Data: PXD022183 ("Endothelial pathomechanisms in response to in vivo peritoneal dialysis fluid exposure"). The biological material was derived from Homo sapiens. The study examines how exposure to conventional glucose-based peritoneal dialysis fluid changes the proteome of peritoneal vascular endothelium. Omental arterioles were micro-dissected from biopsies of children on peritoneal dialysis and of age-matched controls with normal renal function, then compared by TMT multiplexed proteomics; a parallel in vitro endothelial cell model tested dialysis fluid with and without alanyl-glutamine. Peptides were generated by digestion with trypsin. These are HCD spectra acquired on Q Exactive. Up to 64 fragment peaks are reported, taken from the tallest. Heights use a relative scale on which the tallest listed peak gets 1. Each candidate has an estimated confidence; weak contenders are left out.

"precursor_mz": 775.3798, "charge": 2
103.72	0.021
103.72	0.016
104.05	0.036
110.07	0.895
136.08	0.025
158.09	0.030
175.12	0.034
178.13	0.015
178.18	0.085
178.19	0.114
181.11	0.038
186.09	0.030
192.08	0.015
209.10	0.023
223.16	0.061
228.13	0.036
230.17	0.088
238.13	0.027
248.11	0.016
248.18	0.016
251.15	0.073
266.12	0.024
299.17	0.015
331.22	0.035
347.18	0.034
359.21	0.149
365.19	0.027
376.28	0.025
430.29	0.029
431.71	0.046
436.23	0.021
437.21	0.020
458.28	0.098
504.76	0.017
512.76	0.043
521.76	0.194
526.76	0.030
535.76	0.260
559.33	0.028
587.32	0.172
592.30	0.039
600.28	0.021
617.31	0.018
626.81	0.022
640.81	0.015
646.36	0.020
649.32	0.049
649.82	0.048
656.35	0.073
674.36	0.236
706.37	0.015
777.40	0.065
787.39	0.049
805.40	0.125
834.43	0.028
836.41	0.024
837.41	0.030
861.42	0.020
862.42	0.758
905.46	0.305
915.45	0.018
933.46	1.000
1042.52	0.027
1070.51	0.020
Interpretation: (+229.16)-EVESMGAHLNAY
ID confidence: 99%
Modified residues: a TMT 6/10/11-plex tag on the N-terminus
Formula: C64[13C]4H105N16[15N]O22S
Calculated mass: 1548.7445 Da
Mass error: +0.3 ppm
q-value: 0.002
Cleavage: one end was not made by the enzyme
Order not fixed by the main ion series: A11-Y12
Labelled peaks:
104.05 imm. M
110.07 imm. H
136.08 imm. Y
158.09 int NA-CO
181.11 int AH-CO
186.09 int NA
209.10 int AH
223.16 int HL-CO
228.13 int LN
230.17 whole tag
251.15 int HL
266.12 int GAH
299.17 int LNA
331.22 a1
359.21 b1
365.19 int HLN
430.29 a2
436.23 int AHLN
458.28 b2
526.76 b8-H2O^2+
535.76 b8^2+
559.33 a3
587.32 b3
592.30 b9^2+
600.28 y5-NH3
617.31 y5
640.81 b10-NH3^2+
646.36 a4
649.32 b10^2+
656.35 b4-H2O
674.36 b4
777.40 a5
787.39 b5-H2O
805.40 b5
834.43 a6
862.42 b6
905.46 a7
915.45 b7-H2O
933.46 b7
1042.52 a8
1070.51 b8